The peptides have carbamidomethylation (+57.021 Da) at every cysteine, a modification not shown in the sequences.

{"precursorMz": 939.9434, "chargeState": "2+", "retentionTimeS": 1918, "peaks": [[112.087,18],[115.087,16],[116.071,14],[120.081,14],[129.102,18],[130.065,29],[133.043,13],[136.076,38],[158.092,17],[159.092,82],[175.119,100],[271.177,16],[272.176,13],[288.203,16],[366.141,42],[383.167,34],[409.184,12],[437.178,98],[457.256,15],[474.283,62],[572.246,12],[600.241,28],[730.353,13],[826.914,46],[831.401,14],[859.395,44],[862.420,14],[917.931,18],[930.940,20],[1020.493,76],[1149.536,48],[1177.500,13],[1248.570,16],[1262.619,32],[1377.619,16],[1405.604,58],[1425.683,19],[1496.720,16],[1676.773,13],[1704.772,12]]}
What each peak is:
* 175.119 = y1+ +R
* 288.203 = y2+ +L
* 474.283 = y3+ +W
* 862.420 = y6+ +CVE
* 1020.493 = y8+ +GT
* 1149.536 = y9+ +E
* 1262.619 = y10+ +L
* 1425.683 = y11+ +Y
* 1496.720 = y12+ +A
* 826.914 = y13++ +R
* 383.167 = b3+ +(-17.03)-QDR
* 730.353 = b6+ +AYL
* 859.395 = b7+ +E
* 1177.500 = b10+ +GTC
* 1405.604 = b12+ +VE
* 1704.772 = b14+ +WL
* 158.092 = y1-NH3+
* 271.177 = y2-NH3+
* 457.256 = y3-NH3+
* 366.141 = b3-NH3+
* 437.178 = b4-NH3+
* 600.241 = b5-NH3+
* 831.401 = a7+
* 1377.619 = a12+
* 1676.773 = a14+
* 930.940 = p-H2O++
* 112.087 = R-NH3 immonium
* 133.043 = C(cam) immonium
* 136.076 = Y immonium
* 159.092 = W immonium
Match: (-17.03)-QDRAYLEGTCVEWLR
How sure: 0.99
Calculated monoisotopic mass: 1877.8730 Da
Precursor mass error: -0.4 ppm
Bond coverage: 11 of 14
Neutral mass: 1877.872 Da
Order not shown by the fragments: Q1-D2, G8-T9, V11-E12

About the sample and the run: The origin of the sample is Homo sapiens. Recorded for this sample: strain: EBV-transformed B-lymphoblastoid cell line; material: cells; medium: RPMI with 10% fetal calf serum; extract: HLA-DQ bound peptides, anti-DQ affinity purification and acid elution; method: nano-LC C18, Q Exactive data-dependent acquisition, positive mode. Which fragmentation method? HCD.